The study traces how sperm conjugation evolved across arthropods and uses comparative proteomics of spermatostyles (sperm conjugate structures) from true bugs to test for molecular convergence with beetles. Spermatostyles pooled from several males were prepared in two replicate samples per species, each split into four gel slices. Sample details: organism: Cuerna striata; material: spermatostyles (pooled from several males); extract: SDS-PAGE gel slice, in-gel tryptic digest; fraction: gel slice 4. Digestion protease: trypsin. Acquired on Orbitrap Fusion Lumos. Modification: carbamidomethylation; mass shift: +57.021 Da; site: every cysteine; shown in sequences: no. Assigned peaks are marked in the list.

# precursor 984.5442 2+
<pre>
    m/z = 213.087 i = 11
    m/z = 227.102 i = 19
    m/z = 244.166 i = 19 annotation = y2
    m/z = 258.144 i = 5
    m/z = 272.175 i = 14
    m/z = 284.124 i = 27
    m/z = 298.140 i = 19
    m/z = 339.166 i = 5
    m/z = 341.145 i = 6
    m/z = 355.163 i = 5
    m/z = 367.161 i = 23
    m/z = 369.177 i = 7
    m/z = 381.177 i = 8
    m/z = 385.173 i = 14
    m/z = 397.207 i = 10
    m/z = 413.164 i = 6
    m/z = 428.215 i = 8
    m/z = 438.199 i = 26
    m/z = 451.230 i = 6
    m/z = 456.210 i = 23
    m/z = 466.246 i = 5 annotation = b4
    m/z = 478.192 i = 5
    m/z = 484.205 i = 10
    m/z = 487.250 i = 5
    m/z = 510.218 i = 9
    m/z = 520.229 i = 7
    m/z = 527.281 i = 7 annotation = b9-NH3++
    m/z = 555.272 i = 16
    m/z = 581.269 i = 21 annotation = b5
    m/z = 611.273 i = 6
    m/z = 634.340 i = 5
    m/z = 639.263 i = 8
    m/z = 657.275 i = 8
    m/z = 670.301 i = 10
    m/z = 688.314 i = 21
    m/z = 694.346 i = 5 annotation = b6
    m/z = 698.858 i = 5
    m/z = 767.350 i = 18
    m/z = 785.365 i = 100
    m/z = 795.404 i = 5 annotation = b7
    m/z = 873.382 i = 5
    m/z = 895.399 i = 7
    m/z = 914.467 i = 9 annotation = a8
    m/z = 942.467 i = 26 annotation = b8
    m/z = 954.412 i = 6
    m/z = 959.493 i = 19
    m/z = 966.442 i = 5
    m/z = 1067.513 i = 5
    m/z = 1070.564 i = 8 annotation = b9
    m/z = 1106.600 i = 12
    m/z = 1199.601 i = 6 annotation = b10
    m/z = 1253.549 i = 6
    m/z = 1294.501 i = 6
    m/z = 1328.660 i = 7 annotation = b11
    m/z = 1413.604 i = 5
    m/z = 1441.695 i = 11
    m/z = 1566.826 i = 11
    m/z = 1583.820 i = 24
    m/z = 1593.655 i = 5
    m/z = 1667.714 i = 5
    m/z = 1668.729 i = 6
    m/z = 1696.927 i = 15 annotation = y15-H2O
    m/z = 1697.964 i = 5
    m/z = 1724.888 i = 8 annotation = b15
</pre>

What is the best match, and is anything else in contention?
RPPDDLTFKEELGLIPK [99%]

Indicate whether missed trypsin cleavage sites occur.
1 in total, after K9.

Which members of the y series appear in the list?
y2.

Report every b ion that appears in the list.
b4, b5, b6, b7, b8, b9, b10, b11 and b15.